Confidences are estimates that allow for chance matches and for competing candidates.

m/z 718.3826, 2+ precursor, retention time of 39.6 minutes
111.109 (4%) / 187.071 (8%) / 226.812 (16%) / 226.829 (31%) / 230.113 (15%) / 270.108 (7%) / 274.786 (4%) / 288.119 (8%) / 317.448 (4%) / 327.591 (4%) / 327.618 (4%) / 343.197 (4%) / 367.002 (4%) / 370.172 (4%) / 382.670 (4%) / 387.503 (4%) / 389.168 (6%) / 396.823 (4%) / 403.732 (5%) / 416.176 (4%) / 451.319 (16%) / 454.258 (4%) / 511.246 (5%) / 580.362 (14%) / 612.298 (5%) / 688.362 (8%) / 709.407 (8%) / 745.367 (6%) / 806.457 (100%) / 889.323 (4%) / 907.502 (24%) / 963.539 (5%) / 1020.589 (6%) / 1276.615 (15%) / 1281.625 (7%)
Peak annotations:
y1 451.32
y2 580.36
y3 709.41
y4 806.46
y5 907.50
y5(2+) 454.26
y6 1020.59
b2 187.07
b3 288.12
b4 416.18
b3-H2O 270.11
b5-H2O 511.25
b6-H2O 612.30
internal TQ 230.11
internal TQL 343.20
Peptide call: GETQLTPEEK[TMTpro] - high
Modifications: a TMTpro tag on K10
Formula: C55[13C]7H103N13[15N]2O23
Calculated mass: 1434.7527 Da
Precursor error: -1.4 ppm

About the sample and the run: Peptides were produced with trypsin as the protease. Mass spectrometer used: Orbitrap Fusion Lumos.